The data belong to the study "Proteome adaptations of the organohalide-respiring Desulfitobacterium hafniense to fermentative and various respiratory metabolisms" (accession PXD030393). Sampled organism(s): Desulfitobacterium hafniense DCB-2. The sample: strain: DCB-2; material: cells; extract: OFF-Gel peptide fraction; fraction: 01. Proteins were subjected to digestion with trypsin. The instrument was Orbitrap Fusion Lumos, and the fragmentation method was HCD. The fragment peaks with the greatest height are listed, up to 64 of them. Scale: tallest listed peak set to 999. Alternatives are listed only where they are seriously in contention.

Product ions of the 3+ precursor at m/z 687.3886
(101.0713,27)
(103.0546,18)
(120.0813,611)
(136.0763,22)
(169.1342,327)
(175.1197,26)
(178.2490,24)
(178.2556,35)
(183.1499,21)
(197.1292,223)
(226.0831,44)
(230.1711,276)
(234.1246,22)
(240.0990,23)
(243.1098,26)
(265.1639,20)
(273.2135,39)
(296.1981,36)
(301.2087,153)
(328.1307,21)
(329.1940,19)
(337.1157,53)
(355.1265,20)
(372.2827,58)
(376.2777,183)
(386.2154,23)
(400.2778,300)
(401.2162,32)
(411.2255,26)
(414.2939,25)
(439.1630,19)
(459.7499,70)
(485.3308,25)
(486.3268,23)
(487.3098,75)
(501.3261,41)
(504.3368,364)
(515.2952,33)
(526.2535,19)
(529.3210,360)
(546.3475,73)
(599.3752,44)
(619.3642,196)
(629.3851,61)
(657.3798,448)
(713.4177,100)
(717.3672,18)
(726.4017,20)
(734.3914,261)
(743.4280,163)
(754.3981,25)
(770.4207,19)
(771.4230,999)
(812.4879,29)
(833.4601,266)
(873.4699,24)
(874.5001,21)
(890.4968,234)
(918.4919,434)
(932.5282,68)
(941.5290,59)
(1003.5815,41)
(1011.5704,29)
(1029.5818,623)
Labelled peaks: imm. Q at 101.0713, imm. F at 120.0813, PV-CO internal at 169.1342, PV internal at 197.1292, tag ion at 230.1711, QN internal at 243.1098, a1+ at 273.2135, PVV internal at 296.1981, b1+ at 301.2087, a2+ at 372.2827, y1+ at 376.2777, b2+ at 400.2778, PVVD internal at 411.2255, y2-H2O+ at 486.3268, y2-NH3+ at 487.3098, a3+ at 501.3261, y2+ at 504.3368, y7++ at 515.2952, PVVDD internal at 526.2535, b3+ at 529.3210, y3+ at 619.3642, a4+ at 629.3851, b4+ at 657.3798, y4-NH3+ at 717.3672, y4+ at 734.3914, a5+ at 743.4280, b5-NH3+ at 754.3981, b5+ at 771.4230, y5+ at 833.4601, a6+ at 890.4968, b6+ at 918.4919, y6+ at 932.5282, y7-H2O+ at 1011.5704, y7+ at 1029.5818
What it could be:
* [TMT6plex]-AVEQNFIPVVDDQK[TMT6plex] (99%)
Theoretical neutral mass: 2059.1356 Da | Matched intensity: 88% | Bond coverage: 13 of 13 | Organism: Desulfitobacterium hafniense | Residues whose order the peaks leave open: none